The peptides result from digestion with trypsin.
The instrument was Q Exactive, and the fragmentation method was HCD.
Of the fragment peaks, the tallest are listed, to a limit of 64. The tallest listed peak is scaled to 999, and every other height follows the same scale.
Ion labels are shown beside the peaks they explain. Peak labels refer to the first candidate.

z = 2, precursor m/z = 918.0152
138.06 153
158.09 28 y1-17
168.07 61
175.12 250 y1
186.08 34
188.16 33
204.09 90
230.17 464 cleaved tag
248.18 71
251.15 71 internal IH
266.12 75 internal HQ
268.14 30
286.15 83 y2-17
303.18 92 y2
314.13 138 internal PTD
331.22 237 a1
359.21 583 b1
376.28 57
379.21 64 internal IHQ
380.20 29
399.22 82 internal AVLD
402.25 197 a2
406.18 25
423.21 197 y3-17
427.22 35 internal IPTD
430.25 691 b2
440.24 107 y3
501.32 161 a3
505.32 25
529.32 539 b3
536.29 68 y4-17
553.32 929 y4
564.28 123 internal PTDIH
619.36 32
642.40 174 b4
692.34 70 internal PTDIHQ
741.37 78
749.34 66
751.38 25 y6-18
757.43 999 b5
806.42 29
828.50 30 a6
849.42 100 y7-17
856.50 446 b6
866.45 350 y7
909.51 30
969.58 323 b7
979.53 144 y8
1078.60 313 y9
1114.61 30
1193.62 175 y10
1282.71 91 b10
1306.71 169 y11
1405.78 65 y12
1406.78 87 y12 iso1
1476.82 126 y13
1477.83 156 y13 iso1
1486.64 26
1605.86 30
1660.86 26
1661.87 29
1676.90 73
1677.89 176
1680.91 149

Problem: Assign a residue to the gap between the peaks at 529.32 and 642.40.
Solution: Gap of 113.08 observed, consistent with residue mass 113.08 for leucine or isoleucine (L/I).

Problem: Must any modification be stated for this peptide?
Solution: Yes, the peptide carries a TMT 6/10/11-plex tag on the N-terminus.

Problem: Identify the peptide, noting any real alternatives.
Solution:
#1 [+229.1629]-EAVLDVIPTDIHQR (99%)

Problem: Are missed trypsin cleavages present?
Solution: No missed cleavages.